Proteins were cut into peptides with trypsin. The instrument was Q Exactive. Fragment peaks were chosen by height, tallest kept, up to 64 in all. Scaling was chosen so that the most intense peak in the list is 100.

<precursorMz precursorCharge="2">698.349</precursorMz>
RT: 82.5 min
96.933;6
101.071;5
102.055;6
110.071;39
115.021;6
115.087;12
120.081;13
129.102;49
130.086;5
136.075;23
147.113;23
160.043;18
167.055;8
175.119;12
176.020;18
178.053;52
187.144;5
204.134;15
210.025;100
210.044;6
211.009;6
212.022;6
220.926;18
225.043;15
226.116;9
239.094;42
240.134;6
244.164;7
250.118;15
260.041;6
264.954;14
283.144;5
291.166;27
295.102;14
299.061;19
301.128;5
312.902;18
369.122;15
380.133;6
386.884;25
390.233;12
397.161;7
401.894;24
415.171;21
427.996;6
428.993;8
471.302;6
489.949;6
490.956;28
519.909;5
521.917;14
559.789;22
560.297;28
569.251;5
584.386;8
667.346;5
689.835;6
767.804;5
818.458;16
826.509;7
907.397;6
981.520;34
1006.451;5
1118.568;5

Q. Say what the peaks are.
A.
| m/z | ion |
|---|---|
| 102.055 | immonium E |
| 110.071 | immonium H |
| 129.102 | y(1)-H2O |
| 130.086 | y(1)-NH3 |
| 136.075 | immonium Y |
| 147.113 | y(1) |
| 204.134 | y(2) |
| 250.118 | a(2) |
| 291.166 | y(3) |
| 390.233 | y(4) |
| 397.161 | b(3)-H2O |
| 415.171 | b(3) |
| 559.789 | y(10)(2+) |
| 689.835 | parent-NH3(2+) |
| 818.458 | y(8) |
| 907.397 | b(7) |
| 981.520 | y(9) |
| 1006.451 | b(8) |
| 1118.568 | y(10) |

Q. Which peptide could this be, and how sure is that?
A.
1. NYHYESLVVSGK, 0.99

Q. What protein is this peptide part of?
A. CG15717-PA (CG15717, B4F5F3), residues 227 to 238 (not unique: other genes encoding it, 1).

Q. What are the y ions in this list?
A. y1, y2, y3, y4, y8, y9 and y10.

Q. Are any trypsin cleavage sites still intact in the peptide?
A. Zero.